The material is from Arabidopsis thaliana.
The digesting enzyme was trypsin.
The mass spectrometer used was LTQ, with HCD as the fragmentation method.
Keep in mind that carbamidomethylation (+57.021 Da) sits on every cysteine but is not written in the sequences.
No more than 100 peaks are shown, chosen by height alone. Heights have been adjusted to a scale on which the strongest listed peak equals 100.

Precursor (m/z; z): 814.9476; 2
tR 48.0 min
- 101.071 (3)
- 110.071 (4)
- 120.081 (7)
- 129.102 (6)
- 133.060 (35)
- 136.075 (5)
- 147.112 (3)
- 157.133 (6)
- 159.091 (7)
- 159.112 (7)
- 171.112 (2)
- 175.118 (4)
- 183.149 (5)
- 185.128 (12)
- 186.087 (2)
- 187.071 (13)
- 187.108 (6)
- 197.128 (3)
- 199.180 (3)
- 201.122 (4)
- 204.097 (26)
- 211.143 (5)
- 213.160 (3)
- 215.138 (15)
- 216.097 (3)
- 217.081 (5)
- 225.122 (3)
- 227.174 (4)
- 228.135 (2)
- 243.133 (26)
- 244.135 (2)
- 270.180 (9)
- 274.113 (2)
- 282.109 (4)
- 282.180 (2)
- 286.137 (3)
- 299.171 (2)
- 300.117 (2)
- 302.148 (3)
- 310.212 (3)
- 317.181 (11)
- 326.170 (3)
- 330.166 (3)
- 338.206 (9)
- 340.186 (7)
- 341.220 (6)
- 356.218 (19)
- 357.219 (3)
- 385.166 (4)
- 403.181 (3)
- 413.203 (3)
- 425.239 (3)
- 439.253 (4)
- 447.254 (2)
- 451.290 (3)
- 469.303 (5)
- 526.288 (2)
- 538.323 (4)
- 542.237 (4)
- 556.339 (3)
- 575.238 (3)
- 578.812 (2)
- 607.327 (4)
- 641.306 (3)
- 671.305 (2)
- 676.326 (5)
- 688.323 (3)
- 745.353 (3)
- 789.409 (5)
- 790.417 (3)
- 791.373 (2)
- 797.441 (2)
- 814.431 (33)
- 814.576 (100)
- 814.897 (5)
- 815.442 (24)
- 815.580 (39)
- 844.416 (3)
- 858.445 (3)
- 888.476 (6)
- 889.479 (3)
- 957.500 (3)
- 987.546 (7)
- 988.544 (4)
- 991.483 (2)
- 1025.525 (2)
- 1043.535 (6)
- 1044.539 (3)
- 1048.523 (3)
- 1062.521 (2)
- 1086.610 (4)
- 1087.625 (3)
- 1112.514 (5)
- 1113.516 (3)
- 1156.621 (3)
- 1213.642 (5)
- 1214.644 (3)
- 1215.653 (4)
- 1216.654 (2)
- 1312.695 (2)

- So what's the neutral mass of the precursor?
  M = (m/z − 1.00728) × 2 = 1627.881 Da.

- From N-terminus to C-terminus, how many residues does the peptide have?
  It has 16 residues.

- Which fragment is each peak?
  133.060 = y(1) | 204.097 = y(2) | 317.181 = y(3) | 243.133 = b(2) | 356.218 = b(3) | 469.303 = b(4) | 556.339 = b(5) | 1043.535 = b(10) | 1156.621 = b(11) | 1213.642 = b(12) | 1312.695 = b(13) | 186.087 = y(2)-H2O | 187.071 = y(2)-NH3 | 299.171 = y(3)-H2O | 225.122 = b(2)-H2O | 338.206 = b(3)-H2O | 451.290 = b(4)-H2O | 538.323 = b(5)-H2O | 1025.525 = b(10)-H2O | 215.138 = a(2) | 157.133 = int. LA-CO | 171.112 = int. IG | 185.128 = int. LA | 199.180 = int. II-CO | 201.122 = int. LS | 213.160 = int. VL | 216.097 = int. TN | 227.174 = int. II | 270.180 = int. IGV | 341.220 = int. GVLA | 101.071 = imm. Q | 244.135 = b(2)+i | 357.219 = b(3)+i | 1044.539 = b(10)+i | 1214.644 = b(12)+i | 1215.653 = b(12)+2i | 1216.654 = b(12)+3i

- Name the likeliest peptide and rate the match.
    EIILSTNSGQIGVLAN | 0.99

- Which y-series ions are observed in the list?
  y1, y2 and y3.